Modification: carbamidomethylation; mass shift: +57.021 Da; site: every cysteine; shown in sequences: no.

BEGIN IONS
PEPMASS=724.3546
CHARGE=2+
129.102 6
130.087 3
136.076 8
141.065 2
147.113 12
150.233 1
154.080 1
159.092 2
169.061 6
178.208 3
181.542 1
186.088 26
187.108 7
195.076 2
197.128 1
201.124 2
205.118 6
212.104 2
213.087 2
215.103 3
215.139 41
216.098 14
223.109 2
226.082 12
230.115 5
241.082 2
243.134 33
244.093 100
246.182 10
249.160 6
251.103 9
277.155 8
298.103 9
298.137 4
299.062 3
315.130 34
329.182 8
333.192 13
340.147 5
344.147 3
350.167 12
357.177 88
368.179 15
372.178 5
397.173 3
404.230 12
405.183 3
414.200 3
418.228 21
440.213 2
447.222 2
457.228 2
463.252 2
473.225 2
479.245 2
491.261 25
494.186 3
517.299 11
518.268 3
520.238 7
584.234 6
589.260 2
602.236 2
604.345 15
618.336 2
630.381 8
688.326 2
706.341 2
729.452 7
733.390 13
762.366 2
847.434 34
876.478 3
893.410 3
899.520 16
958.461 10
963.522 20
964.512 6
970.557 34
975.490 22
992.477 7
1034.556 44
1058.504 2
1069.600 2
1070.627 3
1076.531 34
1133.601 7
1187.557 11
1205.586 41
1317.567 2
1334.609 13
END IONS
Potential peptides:
  LEETQNELSAWK (secure, 99%)
Modified residues: none
Intensity explained: 43%
Cleavages seen: 11 of 11
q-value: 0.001
Observed mass: 1446.695 Da
Stretches of unproven order: none
Peak annotations:
m/z 147.113: y1
m/z 333.192: y2
m/z 404.230: y3
m/z 491.261: y4
m/z 604.345: y5
m/z 733.390: y6
m/z 847.434: y7
m/z 975.490: y8
m/z 1076.531: y9
m/z 1205.586: y10
m/z 1334.609: y11
m/z 243.134: b2
m/z 372.178: b3
m/z 473.225: b4
m/z 129.102: y1-H2O
m/z 130.087: y1-NH3
m/z 958.461: y8-NH3
m/z 479.245: y8-H2O 2+
m/z 1187.557: y10-H2O
m/z 215.139: a2
m/z 357.177: int(NEL)
m/z 159.092: W immonium

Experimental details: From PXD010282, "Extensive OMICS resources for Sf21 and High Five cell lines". The study's record names Spodoptera frugiperda and Trichoplusia ni. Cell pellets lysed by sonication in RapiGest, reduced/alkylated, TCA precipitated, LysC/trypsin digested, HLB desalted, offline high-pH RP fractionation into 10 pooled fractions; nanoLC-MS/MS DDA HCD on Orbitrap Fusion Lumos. Conditions of this sample: strain: High Five; material: cells; extract: tryptic peptides, high pH reversed-phase prefractionated; method: MaxQuant Andromeda peak list, HCD FTMS. Protein cleavage by trypsin. Processing: isotope clusters collapsed and converted to charge 1; other peaks left as measured.